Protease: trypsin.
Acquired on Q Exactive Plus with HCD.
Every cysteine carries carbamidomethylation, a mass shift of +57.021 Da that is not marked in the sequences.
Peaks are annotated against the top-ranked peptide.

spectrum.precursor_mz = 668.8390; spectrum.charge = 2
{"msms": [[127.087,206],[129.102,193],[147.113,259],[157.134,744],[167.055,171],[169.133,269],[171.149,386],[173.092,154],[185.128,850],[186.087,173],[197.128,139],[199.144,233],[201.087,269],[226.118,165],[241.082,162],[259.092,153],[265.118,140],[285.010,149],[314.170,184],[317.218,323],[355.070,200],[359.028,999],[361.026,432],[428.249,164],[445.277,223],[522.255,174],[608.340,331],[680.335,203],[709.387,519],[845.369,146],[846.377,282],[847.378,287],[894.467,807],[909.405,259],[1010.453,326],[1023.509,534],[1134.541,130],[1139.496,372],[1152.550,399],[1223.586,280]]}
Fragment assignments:
- 147.113: y1
- 317.218: y3
- 445.277: y4
- 608.340: y5
- 709.387: y6
- 894.467: y8
- 1023.509: y9
- 1152.550: y10
- 1223.586: y11
- 185.128: b2
- 314.170: b3
- 129.102: y1-H2O
- 428.249: y4-NH3
- 1134.541: y10-H2O
- 157.134: a2
- 173.092: internal-AE-CO
- 186.087: internal-GQ
- 201.087: internal-AE
- 241.082: internal-EE-H2O
- 259.092: internal-EE
- 265.118: internal-TY
Peptide call: LAEEGQTYQGLK
Certainty: 99%
Calculated monoisotopic mass: 1335.6670 Da; Explained intensity: 56%; Bond coverage: 9 of 11; Neutral mass: 1335.663 Da